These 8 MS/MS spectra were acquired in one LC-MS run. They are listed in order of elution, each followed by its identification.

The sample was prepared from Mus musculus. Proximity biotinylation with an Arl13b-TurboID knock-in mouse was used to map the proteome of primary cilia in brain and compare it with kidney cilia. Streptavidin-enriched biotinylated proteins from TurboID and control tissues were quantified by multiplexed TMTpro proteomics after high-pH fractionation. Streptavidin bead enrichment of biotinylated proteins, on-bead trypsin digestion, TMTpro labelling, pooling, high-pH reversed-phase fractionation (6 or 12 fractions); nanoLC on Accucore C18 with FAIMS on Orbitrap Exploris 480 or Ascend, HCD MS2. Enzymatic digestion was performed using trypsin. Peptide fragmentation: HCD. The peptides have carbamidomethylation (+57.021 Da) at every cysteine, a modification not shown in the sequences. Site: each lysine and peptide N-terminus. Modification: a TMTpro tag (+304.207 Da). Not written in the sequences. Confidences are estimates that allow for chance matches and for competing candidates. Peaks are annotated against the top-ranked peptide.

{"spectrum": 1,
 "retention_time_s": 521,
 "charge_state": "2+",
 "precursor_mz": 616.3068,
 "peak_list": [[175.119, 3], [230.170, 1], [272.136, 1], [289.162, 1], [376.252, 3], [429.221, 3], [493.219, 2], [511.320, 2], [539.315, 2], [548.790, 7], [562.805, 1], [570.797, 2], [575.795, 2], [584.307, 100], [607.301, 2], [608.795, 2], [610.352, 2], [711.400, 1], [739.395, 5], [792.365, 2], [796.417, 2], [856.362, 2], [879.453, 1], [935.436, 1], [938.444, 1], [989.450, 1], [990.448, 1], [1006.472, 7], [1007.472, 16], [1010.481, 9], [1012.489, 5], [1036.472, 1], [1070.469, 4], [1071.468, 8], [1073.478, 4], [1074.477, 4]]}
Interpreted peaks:
- 175.119: y1 +R
- 289.162: y2 +N
- 493.219: y4 +GM[Oxidation]
- 856.362: y7 +YAE
- 376.252: b1 +A
- 539.315: b2 +Y
- 610.352: b3 +A
- 739.395: b4 +E
- 796.417: b5 +G
- 272.136: y2-NH3
- 429.221: y4-CH4SO
- 792.365: y7-CH4SO
- 879.453: b6-CH4SO
- 511.320: a2
- 711.400: a4
- 584.307: p-CH4SO(2+)
- 607.301: p-H2O(2+)
Top hit: AYAEGM[Oxidation]NR (strong, 90%)
Molecular formula: C45[13C]7H83N13[15N]2O17S; Theoretical neutral mass: 1230.5988 Da; Intensity explained: 64%; Source protein: Citrate synthase, mitochondrial (Cs, Q9CZU6); Taxon: Mus musculus

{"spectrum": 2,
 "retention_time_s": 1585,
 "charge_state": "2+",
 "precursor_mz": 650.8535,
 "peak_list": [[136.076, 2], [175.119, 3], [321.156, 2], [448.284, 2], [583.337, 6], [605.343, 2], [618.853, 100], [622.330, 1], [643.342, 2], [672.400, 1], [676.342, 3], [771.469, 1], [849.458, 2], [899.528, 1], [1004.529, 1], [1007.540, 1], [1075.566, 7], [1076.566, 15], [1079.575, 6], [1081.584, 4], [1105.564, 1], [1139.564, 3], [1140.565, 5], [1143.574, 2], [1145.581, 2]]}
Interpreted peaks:
- 175.119: y1 +R
- 622.330: y6
- 849.458: y8 +NL
- 321.156: y2-NH3
- 672.400: b4-CH4SO
- 771.469: b5-CH4SO
- 899.528: b7-CH4SO
- 618.853: p-CH4SO(2+)
- 136.076: immonium Y
Top hit: M[Oxidation]NLGVGAYR (strong, 90%)
Molecular formula: C50[13C]7H94N14[15N]2O16S; Theoretical neutral mass: 1299.6930 Da; Intensity explained: 65%; Source protein: Aspartate aminotransferase, mitochondrial (Got2, P05202); Taxon: Mus musculus

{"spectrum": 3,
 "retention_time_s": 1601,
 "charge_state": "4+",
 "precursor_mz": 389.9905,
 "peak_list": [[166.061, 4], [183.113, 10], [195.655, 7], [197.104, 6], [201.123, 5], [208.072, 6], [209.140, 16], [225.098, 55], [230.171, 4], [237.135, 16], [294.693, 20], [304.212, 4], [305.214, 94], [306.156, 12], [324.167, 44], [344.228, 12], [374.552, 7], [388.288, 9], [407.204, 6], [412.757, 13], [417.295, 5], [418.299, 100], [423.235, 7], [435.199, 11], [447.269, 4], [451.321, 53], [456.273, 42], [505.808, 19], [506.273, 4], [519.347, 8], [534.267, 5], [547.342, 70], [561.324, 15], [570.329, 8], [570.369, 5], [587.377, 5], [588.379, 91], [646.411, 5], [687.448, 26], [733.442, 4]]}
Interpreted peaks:
- 451.321: y1 +K
- 588.379: y2 +H
- 294.693: y2(2+)
- 687.448: y3 +V
- 344.228: y3(2+)
- 412.757: y4(2+) +H
- 456.273: y5(2+) +S
- 505.808: y6(2+) +V
- 570.329: y7(2+) +E
- 418.299: b1 +L
- 547.342: b2 +E
- 646.411: b3 +V
- 733.442: b4 +S
- 570.369: y2-H2O
- 447.269: y5-H2O(2+)
- 561.324: y7-H2O(2+)
- 519.347: a2
- 197.104: int. SH-CO
- 209.140: int. HV-CO
- 225.098: int. SH
- 237.135: int. HV
- 306.156: int. VSH-H2O
- 324.167: int. VSH
- 423.235: int. VSHV
- 305.214: tag ion
Top hit: LEVSHVHK (very strong, 99%)
Molecular formula: C58[13C]14H119N15[15N]4O18; Theoretical neutral mass: 1555.9332 Da; Intensity explained: 89%; Source protein: Protein rogdi homolog (Rogdi, Q3TDK6); Taxon: Mus musculus

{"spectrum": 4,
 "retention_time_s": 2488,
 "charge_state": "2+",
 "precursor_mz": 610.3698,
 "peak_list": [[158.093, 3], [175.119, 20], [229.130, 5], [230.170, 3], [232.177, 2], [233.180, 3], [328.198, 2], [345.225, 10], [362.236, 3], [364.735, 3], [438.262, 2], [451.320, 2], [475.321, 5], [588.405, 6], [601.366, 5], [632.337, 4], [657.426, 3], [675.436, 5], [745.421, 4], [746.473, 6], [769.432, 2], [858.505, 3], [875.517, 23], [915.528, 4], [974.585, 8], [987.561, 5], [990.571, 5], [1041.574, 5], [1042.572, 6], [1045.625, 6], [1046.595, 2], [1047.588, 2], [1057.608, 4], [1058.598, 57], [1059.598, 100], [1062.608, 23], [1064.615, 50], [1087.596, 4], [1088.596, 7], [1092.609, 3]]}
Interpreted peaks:
- 175.119: y1 +R
- 345.225: y3 +VA
- 632.337: y6 +SAE
- 745.421: y7 +L
- 858.505: y8 +L
- 362.236: b1 +G
- 475.321: b2 +L
- 588.405: b3 +L
- 675.436: b4 +S
- 746.473: b5 +A
- 875.517: b6 +E
- 974.585: b7 +V
- 1045.625: b8 +A
- 158.093: y1-NH3
- 229.130: y2-NH3
- 328.198: y3-NH3
- 657.426: b4-H2O
- 601.366: p-H2O(2+)
Top hit: GLLSAEVAR (very strong, 99%)
Molecular formula: C47[13C]7H95N13[15N]2O16; Theoretical neutral mass: 1218.7257 Da; Intensity explained: 29%; Source protein: Plectin (Plec, Q9QXS1); Taxon: Mus musculus

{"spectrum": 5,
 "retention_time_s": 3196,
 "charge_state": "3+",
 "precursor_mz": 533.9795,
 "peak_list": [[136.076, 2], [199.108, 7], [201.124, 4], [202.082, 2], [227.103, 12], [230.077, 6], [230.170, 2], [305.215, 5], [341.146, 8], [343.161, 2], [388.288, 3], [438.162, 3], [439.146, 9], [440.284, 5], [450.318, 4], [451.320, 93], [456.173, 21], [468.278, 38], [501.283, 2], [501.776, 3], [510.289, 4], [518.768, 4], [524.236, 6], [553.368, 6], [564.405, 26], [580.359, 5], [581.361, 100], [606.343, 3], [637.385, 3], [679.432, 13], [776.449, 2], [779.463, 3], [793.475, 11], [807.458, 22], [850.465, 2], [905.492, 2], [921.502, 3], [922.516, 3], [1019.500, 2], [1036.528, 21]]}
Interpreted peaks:
- 451.320: y1 +K
- 564.405: y2 +L
- 679.432: y3 +D
- 793.475: y4 +N
- 922.516: y5 +E
- 510.289: y6(2+) +P
- 468.278: b1 +Y
- 581.361: b2 +L
- 807.458: b4 +PE
- 921.502: b5 +N
- 1036.528: b6 +D
- 776.449: y4-NH3
- 905.492: y5-NH3
- 501.283: y6-H2O(2+)
- 501.776: y6-NH3(2+)
- 1019.500: b6-NH3
- 440.284: a1
- 553.368: a2
- 779.463: a4
- 199.108: int. PE-CO
- 202.082: int. ND-CO
- 227.103: int. PE
- 230.077: int. ND
- 341.146: int. PEN
- 343.161: int. NDL
- 456.173: int. PEND
- 136.076: immonium Y
- 305.215: tag ion
Top hit: YLPENDLK (very strong, 99%)
Molecular formula: C61[13C]14H120N12[15N]4O21; Theoretical neutral mass: 1598.9165 Da; Intensity explained: 90%; Source protein: Serine/threonine-protein phosphatase 6 catalytic subunit (Ppp6c, Q9CQR6); Taxon: Mus musculus

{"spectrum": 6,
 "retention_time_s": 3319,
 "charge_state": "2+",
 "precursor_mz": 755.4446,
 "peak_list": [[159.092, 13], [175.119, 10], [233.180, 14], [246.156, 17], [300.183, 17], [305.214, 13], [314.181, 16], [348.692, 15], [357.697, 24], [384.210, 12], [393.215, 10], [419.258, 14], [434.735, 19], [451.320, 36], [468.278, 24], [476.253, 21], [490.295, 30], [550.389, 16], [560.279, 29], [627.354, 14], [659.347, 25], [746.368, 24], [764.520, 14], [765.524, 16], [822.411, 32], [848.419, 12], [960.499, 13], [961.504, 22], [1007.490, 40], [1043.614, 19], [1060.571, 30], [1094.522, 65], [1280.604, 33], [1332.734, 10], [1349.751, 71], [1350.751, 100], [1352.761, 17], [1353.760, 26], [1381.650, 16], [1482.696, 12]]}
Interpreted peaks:
- 451.320: y1 +K
- 550.389: y2 +V
- 764.520: y4 +TL
- 468.278: b1 +Y
- 746.368: b3 +YD
- 960.499: b5 +TL
- 305.214: tag ion
Top hit: YYDTLVK (strong, 90%)
Molecular formula: C59[13C]14H114N10[15N]4O19; Theoretical neutral mass: 1508.8736 Da; Intensity explained: 15%; Source protein: Ras GTPase-activating-like protein IQGAP2 (Iqgap2, Q3UQ44); Taxon: Mus musculus
Probably co-isolated: NAHSATTWSGQYVGGAEAR/3 at m/z 756.38, with y1 175.119, y2 246.156, b2 490.295, y6 560.279, b3 627.354, y7 659.347, y8 822.411, y10 1007.490, y11 1094.522, y12 1280.604, y13 1381.650, y14 1482.696

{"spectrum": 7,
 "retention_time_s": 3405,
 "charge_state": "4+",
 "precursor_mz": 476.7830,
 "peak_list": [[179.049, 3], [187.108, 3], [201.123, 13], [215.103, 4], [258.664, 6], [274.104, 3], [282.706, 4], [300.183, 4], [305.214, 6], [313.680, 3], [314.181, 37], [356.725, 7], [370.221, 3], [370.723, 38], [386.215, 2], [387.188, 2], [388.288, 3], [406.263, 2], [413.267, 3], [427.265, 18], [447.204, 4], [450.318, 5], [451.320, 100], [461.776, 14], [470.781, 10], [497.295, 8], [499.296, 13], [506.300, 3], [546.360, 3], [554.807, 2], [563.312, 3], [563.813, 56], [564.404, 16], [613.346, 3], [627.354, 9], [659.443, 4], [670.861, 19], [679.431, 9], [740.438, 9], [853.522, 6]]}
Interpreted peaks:
- 451.320: y1 +K
- 564.404: y2 +I
- 282.706: y2(2+)
- 679.431: y3 +D
- 499.296: b2 +GH
- 627.354: b3 +Q
- 314.181: b3(2+)
- 740.438: b4 +L
- 370.723: b4(2+)
- 853.522: b5 +L
- 427.265: b5(2+)
- 470.781: b6(2+) +S
- 506.300: b7(2+) +A
- 563.813: b8(2+) +D
- 613.346: b9(2+) +V
- 670.861: b10(2+) +D
- 461.776: b6-H2O(2+)
- 497.295: b7-H2O(2+)
- 554.807: b8-H2O(2+)
- 187.108: int. DV-CO
- 201.123: int. LS
- 215.103: int. DV
- 274.104: int. SAD
- 387.188: int. LSAD
- 305.214: tag ion
Top hit: GHQLLSADVDIK (very strong, 99%)
Molecular formula: C72[13C]14H144N18[15N]4O25; Theoretical neutral mass: 1903.1024 Da; Intensity explained: 88%; Source protein: Vesicle-fusing ATPase (Nsf, P46460); Taxon: Mus musculus

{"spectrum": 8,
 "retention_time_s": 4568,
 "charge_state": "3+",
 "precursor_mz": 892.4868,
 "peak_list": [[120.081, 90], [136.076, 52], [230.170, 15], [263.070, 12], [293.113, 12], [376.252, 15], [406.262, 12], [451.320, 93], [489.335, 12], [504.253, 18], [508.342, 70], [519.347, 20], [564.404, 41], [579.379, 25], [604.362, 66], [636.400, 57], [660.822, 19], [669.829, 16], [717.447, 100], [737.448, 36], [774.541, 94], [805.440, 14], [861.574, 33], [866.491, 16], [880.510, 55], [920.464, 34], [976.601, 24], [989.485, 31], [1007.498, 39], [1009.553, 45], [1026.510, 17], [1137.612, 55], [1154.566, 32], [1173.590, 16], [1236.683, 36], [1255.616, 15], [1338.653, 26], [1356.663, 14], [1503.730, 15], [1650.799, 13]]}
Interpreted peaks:
- 451.320: y1 +K
- 564.404: y2 +L
- 774.541: y4 +PL
- 861.574: y5 +S
- 976.601: y6 +D
- 376.252: b1 +A
- 489.335: b2 +I
- 604.362: b3 +D
- 717.447: b4 +I
- 880.510: b5 +Y
- 1009.553: b6 +E
- 1137.612: b7 +Q
- 1236.683: b8 +V
- 263.070: int. M[Oxidation]D
- 293.113: int. YE
- 136.076: immonium Y
Top hit: AIDIYEQVGTSAM[Oxidation]DSPLLK (very strong, 99%)
Molecular formula: C106[13C]14H197N23[15N]4O38S; Theoretical neutral mass: 2674.4385 Da; Intensity explained: 53%; Source protein: Alpha-soluble NSF attachment protein (Napa, Q9DB05); Taxon: Mus musculus